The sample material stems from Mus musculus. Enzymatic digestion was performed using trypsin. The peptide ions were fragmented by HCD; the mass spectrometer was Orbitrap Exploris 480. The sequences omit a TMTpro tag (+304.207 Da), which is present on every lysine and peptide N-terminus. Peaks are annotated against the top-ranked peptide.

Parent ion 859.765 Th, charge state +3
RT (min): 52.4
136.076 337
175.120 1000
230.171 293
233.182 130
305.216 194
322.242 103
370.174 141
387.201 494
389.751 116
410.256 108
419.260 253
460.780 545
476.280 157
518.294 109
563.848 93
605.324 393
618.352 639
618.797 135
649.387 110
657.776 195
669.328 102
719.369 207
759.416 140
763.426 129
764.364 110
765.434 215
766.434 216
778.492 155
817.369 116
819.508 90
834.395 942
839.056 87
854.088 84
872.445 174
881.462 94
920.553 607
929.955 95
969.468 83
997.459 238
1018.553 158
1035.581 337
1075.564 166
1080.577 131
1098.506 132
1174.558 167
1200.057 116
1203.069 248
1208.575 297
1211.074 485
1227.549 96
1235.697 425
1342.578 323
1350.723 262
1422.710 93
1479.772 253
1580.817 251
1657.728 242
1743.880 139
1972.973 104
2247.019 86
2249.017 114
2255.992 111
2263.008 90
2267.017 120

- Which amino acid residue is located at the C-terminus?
  Arginine [R].

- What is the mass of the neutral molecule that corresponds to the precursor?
  2576.273 Da, found by subtracting 1.00728 from the m/z and multiplying the difference by 3.

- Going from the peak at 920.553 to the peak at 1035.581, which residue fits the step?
  A residue mass of 115.027, that of aspartate (D), matches the observed gap of 115.028.

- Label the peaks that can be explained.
  136.076 = immonium Y, 175.120 = y1+, 305.216 = cleaved tag, 370.174 = y3-NH3+, 387.201 = y3+, 410.256 = y4++, 419.260 = b1+, 460.780 = y5++, 476.280 = b2+, 518.294 = y6++, 605.324 = b3+, 618.352 = y8++, 649.387 = int DTK, 719.369 = b4+, 817.369 = b5-NH3+, 819.508 = y4+, 834.395 = b5+, 854.088 = parent-NH3+++, 872.445 = y12++, 920.553 = y5+, 929.955 = y13++, 969.468 = a6+, 997.459 = b6+, 1018.553 = y6-NH3+, 1035.581 = y6+, 1098.506 = b7+, 1227.549 = b8+, 1235.697 = y8+, 1342.578 = b9+, 1350.723 = y9+, 1479.772 = y10+, 1580.817 = y11+, 1657.728 = b12+, 1743.880 = y12+

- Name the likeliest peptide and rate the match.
    NGENDYTEDTVDTKPDR [0.99]

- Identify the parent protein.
  Roquin-2 (Rc3h2, P0C090), residues 1035 to 1051.

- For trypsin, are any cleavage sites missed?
  Zero.

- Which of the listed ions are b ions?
  b1, b2, b3, b4, b5, b6, b7, b8, b9 and b12.